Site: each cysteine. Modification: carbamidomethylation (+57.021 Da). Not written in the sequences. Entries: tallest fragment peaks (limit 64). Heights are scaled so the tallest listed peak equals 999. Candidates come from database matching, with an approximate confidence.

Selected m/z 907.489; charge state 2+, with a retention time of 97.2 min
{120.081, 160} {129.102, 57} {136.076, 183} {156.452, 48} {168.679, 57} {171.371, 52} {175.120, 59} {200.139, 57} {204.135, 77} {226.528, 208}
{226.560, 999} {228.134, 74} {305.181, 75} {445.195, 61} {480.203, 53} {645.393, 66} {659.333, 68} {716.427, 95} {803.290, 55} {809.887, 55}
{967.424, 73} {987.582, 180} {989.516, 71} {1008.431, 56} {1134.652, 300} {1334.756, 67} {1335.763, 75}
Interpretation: YGTGTTVFSALAGGLLTGK
Estimated probability: 90%
Mods: none | Elemental formula: C82H132N20O26 | Calculated monoisotopic mass: 1812.9622 Da | Cleavages seen: 7 of 18 | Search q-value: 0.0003 | Observed mass: 1812.963 Da
Assignments: 1134.652 [y12] | 136.076 [immonium Y] | 987.582 [y11] | 120.081 [immonium F] | 716.427 [y8] | 204.135 [y2] | 1335.763 [y14 isotope] | 305.181 [y3] | 228.134 [internal GGL] | 1334.756 [y14] | 645.393 [y7] | 129.102 [y1-H2O] | 480.203 [b5]

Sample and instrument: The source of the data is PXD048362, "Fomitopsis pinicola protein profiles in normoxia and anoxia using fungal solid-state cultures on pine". Sampled organism(s): Fomitopsis pinicola. Protein digestion was performed with trypsin. Instrument | Orbitrap Exploris 480.